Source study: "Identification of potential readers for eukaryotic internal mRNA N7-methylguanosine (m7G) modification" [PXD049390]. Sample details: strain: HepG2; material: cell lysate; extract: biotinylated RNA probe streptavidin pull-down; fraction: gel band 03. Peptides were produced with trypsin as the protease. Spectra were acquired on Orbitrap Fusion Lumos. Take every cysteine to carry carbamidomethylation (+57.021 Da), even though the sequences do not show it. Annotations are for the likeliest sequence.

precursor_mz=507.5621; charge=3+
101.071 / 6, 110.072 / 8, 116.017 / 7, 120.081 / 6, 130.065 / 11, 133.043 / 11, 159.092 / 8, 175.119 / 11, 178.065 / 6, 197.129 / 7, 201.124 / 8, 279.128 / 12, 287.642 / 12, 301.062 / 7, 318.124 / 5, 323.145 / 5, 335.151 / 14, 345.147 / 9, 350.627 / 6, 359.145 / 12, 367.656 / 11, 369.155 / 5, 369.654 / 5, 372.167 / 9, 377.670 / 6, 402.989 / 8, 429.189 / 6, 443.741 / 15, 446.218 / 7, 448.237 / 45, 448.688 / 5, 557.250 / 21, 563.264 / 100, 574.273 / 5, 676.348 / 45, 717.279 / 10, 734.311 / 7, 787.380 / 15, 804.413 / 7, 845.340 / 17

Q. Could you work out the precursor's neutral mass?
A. That works out to 1519.664 Da: (m/z − 1.00728) × 3.

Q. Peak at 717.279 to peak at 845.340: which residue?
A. Difference 128.061, in line with glutamine (Q) (residue mass 128.059).

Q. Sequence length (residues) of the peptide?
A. 12 amino acid residues.

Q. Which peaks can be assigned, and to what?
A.
y4: 563.26
y5: 676.35
y3: 448.24
b5: 557.25
b7: 845.34
y6-NH3: 787.38
y2: 335.15
b5++: 279.13
b6++: 359.15
imm(C(cam)): 133.04
y1: 175.12
b6: 717.28
b3: 372.17
imm(H): 110.07
y6: 804.41
b4: 429.19
imm(Q): 101.07
imm(F): 120.08
b6-NH3++: 350.63
y2-NH3: 318.12
int(HGQ): 323.15

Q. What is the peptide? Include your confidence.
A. SFHGQCQLDLCR, probability 0.99

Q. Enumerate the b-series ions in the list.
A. b3, b4, b5, b6 and b7.